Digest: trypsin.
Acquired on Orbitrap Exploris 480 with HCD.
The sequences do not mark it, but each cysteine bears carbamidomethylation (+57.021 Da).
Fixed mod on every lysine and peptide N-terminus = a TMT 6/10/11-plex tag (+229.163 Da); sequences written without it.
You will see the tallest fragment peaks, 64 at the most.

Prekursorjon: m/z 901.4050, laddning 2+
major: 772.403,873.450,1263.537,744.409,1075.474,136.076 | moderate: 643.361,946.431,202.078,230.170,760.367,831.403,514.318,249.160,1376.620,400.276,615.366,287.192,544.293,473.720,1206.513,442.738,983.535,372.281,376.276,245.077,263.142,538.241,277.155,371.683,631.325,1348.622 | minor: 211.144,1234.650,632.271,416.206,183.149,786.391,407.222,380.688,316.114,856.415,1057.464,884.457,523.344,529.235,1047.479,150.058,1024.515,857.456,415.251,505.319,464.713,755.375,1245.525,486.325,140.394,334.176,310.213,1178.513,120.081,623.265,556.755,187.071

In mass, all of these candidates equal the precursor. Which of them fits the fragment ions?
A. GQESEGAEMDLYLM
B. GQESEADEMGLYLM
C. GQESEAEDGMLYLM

B fits best. Matches among the b and y ions: 9 for A, 13 for B and 11 for C.

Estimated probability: 0.90
Peak annotations:
imm(Y)	136.076
y1	150.058
intact tag	230.170
y2	263.142
b1	287.192
internal EAD	316.114
internal GLY	334.176
b2	415.251
b3	544.293
b4	631.325
b5	760.367
b6	831.403
b7	946.431
a8	1047.479
b8-H2O	1057.464
b8	1075.474
a9	1178.513
b9	1206.513
b10-H2O	1245.525
b10	1263.537
a11	1348.622
b11	1376.620